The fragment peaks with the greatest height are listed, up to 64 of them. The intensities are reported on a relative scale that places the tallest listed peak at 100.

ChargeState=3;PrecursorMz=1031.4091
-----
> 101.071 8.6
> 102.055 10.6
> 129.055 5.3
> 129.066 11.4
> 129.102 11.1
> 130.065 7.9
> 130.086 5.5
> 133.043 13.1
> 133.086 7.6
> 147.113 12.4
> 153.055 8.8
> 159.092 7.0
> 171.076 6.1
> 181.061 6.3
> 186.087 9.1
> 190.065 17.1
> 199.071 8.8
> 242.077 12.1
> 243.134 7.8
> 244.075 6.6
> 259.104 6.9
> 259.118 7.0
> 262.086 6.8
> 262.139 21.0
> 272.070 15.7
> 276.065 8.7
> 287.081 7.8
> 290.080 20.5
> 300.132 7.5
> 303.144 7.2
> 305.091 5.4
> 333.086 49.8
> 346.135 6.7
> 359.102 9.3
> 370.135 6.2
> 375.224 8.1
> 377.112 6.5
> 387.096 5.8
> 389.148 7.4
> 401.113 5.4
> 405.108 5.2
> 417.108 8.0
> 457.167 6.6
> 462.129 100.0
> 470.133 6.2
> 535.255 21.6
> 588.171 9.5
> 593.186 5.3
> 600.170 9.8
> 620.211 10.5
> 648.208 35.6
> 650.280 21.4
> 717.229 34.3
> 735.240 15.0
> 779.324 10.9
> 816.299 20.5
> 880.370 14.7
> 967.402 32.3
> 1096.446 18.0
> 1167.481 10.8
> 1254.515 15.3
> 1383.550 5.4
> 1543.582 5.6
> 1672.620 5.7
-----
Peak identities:
  101.071 immonium Q
  102.055 immonium E
  129.102 y1-18
  130.086 y1-17
  133.043 immonium C(cam)
  147.113 y1
  159.092 immonium W
  186.087 internal GQ
  190.065 a1
  243.134 internal IE
  259.104 internal SNG
  262.086 internal EC[Carbamidomethyl]-28
  262.139 y2
  272.070 internal EC[Carbamidomethyl]-18
  276.065 internal DC[Carbamidomethyl]
  290.080 internal EC[Carbamidomethyl]
  300.132 internal NGQ
  305.091 a2
  333.086 b2
  346.135 internal SSNG
  359.102 internal C[Carbamidomethyl]ES-18
  375.224 y3
  377.112 internal C[Carbamidomethyl]ES
  387.096 internal EDC[Carbamidomethyl]-18
  389.148 internal DC[Carbamidomethyl]I
  405.108 internal EDC[Carbamidomethyl]
  462.129 b3
  535.255 y4
  620.211 a4
  648.208 b4
  650.280 y5
  717.229 b5-18
  735.240 b5
  779.324 y6
  816.299 b6-18
  880.370 y7
  967.402 y8
  1096.446 y9
  1167.481 y10
  1254.515 y11
  1383.550 y12
  1543.582 y13
  1672.620 y14
Top hit: [Carbamidomethyl]-C[Carbamidomethyl]DEWSVSSNGQIEC[Carbamidomethyl]ESAESTEDC[Carbamidomethyl]IDK, moderate, 75%
Observed mass: 3091.205 Da

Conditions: Organism: Rattus norvegicus. Recorded for this sample: method: nanoLC-MS/MS, data-dependent acquisition, label-free. Enzymatic digestion was performed using trypsin.